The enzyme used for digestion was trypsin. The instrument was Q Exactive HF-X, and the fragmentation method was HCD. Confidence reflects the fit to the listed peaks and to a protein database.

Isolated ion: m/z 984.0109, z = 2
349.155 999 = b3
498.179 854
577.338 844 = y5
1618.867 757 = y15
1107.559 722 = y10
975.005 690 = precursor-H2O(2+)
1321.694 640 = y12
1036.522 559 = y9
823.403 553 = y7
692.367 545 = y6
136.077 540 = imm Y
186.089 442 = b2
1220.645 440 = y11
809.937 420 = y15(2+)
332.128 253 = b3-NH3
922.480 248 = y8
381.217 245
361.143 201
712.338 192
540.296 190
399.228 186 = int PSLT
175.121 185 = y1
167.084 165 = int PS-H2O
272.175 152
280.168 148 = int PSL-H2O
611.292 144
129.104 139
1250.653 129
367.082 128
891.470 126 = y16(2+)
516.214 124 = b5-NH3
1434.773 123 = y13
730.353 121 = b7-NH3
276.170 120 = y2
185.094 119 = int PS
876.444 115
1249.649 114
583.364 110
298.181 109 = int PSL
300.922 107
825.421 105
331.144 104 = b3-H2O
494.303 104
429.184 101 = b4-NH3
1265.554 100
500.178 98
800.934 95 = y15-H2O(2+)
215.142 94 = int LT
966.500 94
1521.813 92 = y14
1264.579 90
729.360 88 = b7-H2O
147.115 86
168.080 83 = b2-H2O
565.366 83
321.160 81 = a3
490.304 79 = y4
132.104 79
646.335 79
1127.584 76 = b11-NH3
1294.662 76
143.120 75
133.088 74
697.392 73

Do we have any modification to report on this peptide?
Yes, it carries deamidation on N13.

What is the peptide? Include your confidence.
QGYPSLTLANVMN[+0.9840]STLTR
Confidence in the match: high
Other possibilities: -

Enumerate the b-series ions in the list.
b2 and b3.

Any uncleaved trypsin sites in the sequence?
None were missed.